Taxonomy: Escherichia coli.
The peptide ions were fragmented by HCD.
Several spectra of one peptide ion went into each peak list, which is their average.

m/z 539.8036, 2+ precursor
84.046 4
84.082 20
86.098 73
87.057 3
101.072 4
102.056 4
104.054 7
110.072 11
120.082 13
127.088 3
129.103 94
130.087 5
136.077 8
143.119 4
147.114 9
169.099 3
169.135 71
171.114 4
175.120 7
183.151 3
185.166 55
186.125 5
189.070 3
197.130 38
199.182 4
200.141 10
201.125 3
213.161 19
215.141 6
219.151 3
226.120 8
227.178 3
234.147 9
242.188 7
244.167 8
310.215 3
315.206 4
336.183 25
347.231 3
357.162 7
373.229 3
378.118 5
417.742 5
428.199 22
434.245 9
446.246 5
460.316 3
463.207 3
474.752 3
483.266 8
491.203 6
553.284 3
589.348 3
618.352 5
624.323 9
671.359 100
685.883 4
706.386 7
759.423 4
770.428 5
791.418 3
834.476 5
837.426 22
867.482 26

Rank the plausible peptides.
* LKMMDLISK (confidence 99%)

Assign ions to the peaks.
129.10 y1-H2O | 86.10 immonium L/I | 837.43 y7 | 84.08 immonium K-NH3 | 234.15 y2 | 147.11 y1 | 483.27 y8^2 | 242.19 b2 | 104.05 immonium M | 706.39 y6 | 130.09 y1-NH3 | 347.23 y3 | 474.75 y8-NH3^2 | 373.23 b3 | 460.32 y4

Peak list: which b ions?
b2 and b3.

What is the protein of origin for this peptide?
PTS system mannose-specific EIIAB component (manX, P69797), residues 312 to 320.

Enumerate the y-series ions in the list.
y1, y2, y3, y4, y6, y7 and y8.

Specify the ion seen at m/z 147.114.
What appears at m/z 147.114 is y1, namely the last residue (K), charge 1+.